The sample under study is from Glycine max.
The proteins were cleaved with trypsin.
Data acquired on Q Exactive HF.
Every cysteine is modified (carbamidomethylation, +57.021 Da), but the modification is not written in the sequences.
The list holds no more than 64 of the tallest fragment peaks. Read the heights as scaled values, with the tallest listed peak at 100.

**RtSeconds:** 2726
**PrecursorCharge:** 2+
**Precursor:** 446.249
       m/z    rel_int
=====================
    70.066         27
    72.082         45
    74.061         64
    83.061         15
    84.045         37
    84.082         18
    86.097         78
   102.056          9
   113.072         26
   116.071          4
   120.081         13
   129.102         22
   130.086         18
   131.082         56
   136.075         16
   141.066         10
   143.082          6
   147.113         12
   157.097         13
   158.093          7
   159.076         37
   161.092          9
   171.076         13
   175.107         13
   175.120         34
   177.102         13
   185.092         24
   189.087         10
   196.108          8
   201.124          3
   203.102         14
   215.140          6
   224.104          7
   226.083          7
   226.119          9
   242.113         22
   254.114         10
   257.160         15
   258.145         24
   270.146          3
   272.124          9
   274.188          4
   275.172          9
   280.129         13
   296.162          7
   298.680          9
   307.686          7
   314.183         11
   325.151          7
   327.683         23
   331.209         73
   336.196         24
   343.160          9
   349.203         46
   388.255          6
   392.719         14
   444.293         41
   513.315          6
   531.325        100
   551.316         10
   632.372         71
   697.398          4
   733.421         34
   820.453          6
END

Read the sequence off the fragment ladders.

Precursor record: m/z 446.249 | charge 2+ | neutral mass 890.483 Da.

Beginning at water plus a proton (19.018), read the y ions from the C-terminus:
y1 175.120: +156.102 = R
y2 274.188: +99.068 = V
y3 331.209: +57.021 = G
y4 444.293: +113.084 = L/I
y5 531.325: +87.032 = S
y6 632.372: +101.047 = T
y7 733.421: +101.049 = T
y8 820.453: +87.032 = S
From the last y ion up to MH+: 71.04 = A

The peptide matched here is ASTTSLGVR; its mass is calculated as 890.482 Da. These steps cannot tell L from I.

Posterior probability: 0.99
Ion assignments: y5 (531.325) | imm L/I (86.097) | y3 (331.209) | y6 (632.372) | imm T (74.061) | a2 (131.082) | imm V (72.082) | y4 (444.293) | b2 (159.076) | y7 (733.421) | y1 (175.120) | internal-SLG (258.145) | internal-TT-H2O (185.092) | internal-GV-CO (129.102) | b3-H2O (242.113) | y2-NH3 (257.160) | internal-TT (203.102) | internal-TT-CO (175.107) | internal-GV (157.097) | internal-ST-H2O (171.076) | y3-NH3 (314.183) | b2-H2O (141.066) | internal-ST (189.087) | b4-H2O (343.160) | internal-ST-CO (161.092) | y6-H2O++ (307.686) | y1-NH3 (158.093) | y8 (820.453) | y5-H2O (513.315) | y2 (274.188) | internal-SL (201.124)